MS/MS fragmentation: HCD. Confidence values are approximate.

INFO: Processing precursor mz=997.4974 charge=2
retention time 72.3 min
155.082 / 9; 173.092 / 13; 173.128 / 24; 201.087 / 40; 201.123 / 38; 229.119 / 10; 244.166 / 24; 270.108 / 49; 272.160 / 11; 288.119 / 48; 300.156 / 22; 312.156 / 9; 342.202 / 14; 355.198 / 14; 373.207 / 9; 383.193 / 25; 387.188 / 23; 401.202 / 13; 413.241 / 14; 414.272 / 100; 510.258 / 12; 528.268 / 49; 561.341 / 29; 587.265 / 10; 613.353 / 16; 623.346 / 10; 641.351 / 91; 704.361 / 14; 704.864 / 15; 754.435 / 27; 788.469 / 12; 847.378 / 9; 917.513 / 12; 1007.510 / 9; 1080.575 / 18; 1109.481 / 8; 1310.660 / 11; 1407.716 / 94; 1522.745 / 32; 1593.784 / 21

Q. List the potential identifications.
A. AESLADPTEYENLFPGLK
Chance of being right: 0.99

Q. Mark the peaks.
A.
- y4, 414.272
- y12, 1407.716
- b3-18, 270.108
- b3, 288.119
- b2, 201.087
- SL internal, 201.123
- y13, 1522.745
- y5, 561.341
- b4-18, 383.193
- SL-28 internal, 173.128
- SLAD internal, 387.188
- LAD internal, 300.156
- y14, 1593.784
- y9, 1080.575
- y12^2 13C, 704.864
- y12^2, 704.361
- b4, 401.202
- a2, 173.092
- y7, 788.469
- y8, 917.513
- SLA internal, 272.160
- y11, 1310.660
- b6, 587.265
- PG internal, 155.082
- a4, 373.207

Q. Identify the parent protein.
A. Coatomer subunit beta' (COPB2, P35606), residues 785 to 802.

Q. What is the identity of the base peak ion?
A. Ion y4 is the peak at m/z 414.272: the last 4 residues (PGLK), charge 1+.

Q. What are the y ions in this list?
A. y4, y5, y7, y8, y9, y11, y12, y13 and y14.